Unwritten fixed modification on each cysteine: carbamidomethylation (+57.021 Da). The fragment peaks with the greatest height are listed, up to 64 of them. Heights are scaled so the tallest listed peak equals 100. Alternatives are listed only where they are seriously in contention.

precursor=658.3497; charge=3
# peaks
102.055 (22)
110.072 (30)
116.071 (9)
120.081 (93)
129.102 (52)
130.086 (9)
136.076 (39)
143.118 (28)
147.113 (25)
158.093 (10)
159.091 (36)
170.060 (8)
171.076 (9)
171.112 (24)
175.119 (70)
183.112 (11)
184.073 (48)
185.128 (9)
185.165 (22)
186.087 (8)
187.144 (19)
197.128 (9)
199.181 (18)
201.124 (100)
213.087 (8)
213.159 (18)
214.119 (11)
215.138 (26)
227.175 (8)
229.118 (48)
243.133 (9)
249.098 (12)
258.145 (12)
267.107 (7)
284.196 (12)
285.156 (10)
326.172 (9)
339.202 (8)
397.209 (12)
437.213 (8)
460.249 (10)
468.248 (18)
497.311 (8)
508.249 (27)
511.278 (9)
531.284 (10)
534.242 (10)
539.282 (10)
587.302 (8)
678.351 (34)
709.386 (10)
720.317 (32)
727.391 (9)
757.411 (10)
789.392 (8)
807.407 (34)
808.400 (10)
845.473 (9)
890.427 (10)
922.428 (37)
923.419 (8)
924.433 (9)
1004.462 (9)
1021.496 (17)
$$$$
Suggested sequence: DLTSGLLGLVNAVWEEEK
Chance of being right: 0.90
Mods: none | Chemical formula: C88H141N21O30 | Error: +6.0 ppm | Explained intensity: 32% | From protein: Nucleosome assembly factor-2 (naf-2, Q1K7A9) | Species: Neurospora crassa | Order not fixed by the main ion series: D1-L2, T3-L6, L7-G8, L9-V10, A12-V13
Annotation: 102.055 imm E | 129.102 y1-H2O+ | 130.086 y1-NH3+ | 147.113 y1+ | 159.091 imm W | 201.124 a2+ | 229.118 b2+ | 258.145 y2-H2O+ | 284.196 internal GLL | 285.156 internal VNA | 534.242 y4+ | 587.302 b6+ | 720.317 y5+ | 757.411 b8+ | 890.427 y7+ | 1004.462 y8+

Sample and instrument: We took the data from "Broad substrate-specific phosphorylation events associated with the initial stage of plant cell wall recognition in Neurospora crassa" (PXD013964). The sample under study is from Neurospora crassa. Proteolysis was carried out with trypsin. Spectra were acquired on Q Exactive.